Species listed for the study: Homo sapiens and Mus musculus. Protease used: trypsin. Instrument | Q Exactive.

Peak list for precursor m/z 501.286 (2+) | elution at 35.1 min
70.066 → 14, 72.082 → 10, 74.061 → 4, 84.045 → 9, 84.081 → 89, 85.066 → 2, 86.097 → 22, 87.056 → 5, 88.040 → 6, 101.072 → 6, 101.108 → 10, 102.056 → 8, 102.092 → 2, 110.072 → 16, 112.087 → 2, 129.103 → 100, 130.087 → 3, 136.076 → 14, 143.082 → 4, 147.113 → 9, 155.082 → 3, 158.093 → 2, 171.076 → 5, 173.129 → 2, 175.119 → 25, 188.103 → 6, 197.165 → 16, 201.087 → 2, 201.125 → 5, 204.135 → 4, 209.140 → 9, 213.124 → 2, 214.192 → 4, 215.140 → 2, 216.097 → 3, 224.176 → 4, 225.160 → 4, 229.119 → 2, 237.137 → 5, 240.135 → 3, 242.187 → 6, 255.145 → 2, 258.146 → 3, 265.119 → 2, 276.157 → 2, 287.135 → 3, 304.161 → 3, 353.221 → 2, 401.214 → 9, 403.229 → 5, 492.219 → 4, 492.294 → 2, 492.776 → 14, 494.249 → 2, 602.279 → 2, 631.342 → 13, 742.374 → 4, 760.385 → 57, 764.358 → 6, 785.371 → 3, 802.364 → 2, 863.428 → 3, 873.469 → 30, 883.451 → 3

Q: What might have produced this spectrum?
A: KIEEVVER (near certain, 99%)

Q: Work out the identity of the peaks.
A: imm(V) (72.082) | imm(E-H2O) (84.045) | imm(K-NH3) (84.081) | imm(L/I) (86.097) | a1 (101.108) | imm(E) (102.056) | imm(R-NH3) (112.087) | y1-NH3 (158.093) | y1 (175.119) | a2 (214.192) | b2-H2O (224.176) | b2-NH3 (225.160) | b2 (242.187) | y2-NH3 (287.135) | y2 (304.161) | b3-H2O (353.221) | y3 (403.229) | precursor-NH3(2+) (492.776) | y5 (631.342) | y6-H2O (742.374) | y6 (760.385) | y7 (873.469)

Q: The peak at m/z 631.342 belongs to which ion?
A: m/z 631.342 represents y5, namely the last 5 residues (EVVER), charge 1+.

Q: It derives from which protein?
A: Aldehyde dehydrogenase X, mitochondrial (ALDH1B1, P30837, Homo sapiens), residues 429 to 436.